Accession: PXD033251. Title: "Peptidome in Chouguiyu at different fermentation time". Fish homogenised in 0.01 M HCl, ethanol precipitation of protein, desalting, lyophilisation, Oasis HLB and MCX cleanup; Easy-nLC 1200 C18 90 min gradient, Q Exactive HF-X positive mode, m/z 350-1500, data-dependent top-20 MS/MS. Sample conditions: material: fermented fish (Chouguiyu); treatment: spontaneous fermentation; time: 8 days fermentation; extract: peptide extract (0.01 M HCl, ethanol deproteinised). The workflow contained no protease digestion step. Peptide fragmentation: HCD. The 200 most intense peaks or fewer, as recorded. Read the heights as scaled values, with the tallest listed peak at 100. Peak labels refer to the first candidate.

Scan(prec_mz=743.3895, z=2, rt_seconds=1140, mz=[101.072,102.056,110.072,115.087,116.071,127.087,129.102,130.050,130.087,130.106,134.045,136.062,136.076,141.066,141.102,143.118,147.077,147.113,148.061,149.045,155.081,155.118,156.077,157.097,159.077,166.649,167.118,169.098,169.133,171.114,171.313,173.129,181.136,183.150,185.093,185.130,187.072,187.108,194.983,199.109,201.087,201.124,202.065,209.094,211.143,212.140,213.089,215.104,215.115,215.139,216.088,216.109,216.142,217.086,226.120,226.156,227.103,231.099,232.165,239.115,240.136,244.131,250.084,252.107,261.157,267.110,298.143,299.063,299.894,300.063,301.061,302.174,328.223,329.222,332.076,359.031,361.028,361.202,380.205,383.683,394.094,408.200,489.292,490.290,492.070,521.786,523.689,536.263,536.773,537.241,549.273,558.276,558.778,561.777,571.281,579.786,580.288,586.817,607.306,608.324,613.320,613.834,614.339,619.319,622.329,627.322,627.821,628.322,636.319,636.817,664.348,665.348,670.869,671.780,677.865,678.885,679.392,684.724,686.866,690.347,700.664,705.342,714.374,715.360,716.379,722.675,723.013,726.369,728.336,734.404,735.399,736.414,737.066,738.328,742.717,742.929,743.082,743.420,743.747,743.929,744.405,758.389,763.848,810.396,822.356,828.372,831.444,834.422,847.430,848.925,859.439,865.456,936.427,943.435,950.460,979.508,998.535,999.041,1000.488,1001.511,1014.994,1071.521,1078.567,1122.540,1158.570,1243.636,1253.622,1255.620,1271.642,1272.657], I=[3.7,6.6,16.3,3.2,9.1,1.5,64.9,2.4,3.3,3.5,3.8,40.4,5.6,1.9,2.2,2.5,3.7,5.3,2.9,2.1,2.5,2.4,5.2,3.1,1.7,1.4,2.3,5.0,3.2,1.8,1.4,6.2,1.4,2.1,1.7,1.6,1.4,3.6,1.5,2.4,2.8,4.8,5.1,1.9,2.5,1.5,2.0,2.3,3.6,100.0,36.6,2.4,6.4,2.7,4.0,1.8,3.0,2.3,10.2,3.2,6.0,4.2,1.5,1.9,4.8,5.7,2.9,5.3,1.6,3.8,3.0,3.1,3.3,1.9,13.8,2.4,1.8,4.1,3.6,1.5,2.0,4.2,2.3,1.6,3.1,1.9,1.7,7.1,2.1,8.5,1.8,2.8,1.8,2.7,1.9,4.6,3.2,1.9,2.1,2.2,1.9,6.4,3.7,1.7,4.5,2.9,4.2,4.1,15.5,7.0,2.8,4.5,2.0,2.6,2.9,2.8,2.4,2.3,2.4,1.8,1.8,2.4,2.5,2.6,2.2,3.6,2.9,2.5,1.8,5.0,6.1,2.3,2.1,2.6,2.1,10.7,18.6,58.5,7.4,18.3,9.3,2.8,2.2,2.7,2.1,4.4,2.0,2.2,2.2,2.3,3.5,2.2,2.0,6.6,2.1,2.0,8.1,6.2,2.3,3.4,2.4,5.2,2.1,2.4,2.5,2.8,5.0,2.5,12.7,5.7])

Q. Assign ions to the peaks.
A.
imm E: 102.06
imm H: 110.07
a2+: 129.10
a2+ 13C: 130.11
imm Y: 136.08
b2+: 157.10
internal SL-CO: 173.13
internal LP-CO: 183.15
internal SL: 201.12
internal LP: 211.14
y2+: 215.14
y2+ 13C: 216.14
internal HE-CO: 239.12
internal DK: 244.13
internal HE: 267.11
y3+: 328.22
a4+: 380.21
b4+: 408.20
b9++: 536.26
b5+: 537.24
b10++: 579.79
b10++ 13C: 580.29
y10++: 608.32
b11-H2O++: 627.32
b11-NH3++: 627.82
b11-NH3++ 13C: 628.32
b11++: 636.32
b11++ 13C: 636.82
b6+: 665.35
b7-H2O+: 810.40
b8+: 943.44
b9+: 1071.52
y9+: 1078.57
b10+: 1158.57
b11-H2O+: 1253.62
b11+: 1271.64

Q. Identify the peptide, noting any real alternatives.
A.
1. GVNHEKYDKSLPV (confident, 99%)

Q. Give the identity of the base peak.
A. m/z 215.139 = y2+; the last 2 residues (PV), charge 1+.

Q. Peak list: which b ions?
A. b2, b4, b5, b6, b8, b9, b10 and b11.